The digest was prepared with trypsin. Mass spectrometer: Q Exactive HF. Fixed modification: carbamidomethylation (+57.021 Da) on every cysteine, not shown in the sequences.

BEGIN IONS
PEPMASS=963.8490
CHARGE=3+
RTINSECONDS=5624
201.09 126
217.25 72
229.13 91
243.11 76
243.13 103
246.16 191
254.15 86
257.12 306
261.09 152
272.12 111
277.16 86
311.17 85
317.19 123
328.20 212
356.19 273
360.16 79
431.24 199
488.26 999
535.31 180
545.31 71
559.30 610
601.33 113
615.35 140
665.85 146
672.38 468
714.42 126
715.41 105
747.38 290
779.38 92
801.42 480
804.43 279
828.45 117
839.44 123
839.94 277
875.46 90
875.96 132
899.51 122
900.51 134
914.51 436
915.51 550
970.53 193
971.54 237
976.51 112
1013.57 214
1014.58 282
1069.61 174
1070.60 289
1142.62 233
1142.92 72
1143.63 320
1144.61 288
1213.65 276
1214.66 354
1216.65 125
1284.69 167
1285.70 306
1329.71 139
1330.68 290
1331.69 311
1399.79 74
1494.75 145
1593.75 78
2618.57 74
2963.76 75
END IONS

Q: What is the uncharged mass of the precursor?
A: 2888.525 Da [(m/z − 1.00728) × 3].

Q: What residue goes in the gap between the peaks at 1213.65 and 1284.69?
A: The spacing of 71.04 matches alanine (A), whose residue mass is 71.04.

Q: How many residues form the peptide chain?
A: Residue count: 29.

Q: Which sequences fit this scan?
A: VGAGAPVYLAAVMEYLAAEVLELAGNAAR
Reliability: 0.99

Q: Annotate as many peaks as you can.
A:
m/z 201.09: int(AE)
m/z 229.13: y2-17
m/z 243.11: int(AGN)
m/z 243.13: int(LE)
m/z 246.16: y2
m/z 257.12: int(NAA)
m/z 261.09: int(ME)
m/z 272.12: int(AAE)
m/z 277.16: int(YL)
m/z 317.19: y3
m/z 328.20: a5
m/z 356.19: b5
m/z 431.24: y4
m/z 488.26: y5
m/z 559.30: y6
m/z 615.35: int(PVYLAA)
m/z 672.38: y7
m/z 801.42: y8
m/z 828.45: b9
m/z 899.51: b10
m/z 900.51: b10 iso1
m/z 914.51: y9
m/z 970.53: b11
m/z 1013.57: y10
m/z 1069.61: b12
m/z 1142.62: y11
m/z 1143.63: y11 iso1
m/z 1213.65: y12
m/z 1214.66: y12 iso1
m/z 1284.69: y13
m/z 1329.71: b14
m/z 1331.69: y26^2+

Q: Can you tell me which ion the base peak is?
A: m/z 488.26 represents y5, namely the last 5 residues (GNAAR), charge 1+.

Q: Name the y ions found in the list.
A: y2, y3, y4, y5, y6, y7, y8, y9, y10, y11, y12, y13 and y26.

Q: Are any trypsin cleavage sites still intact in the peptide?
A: It has none.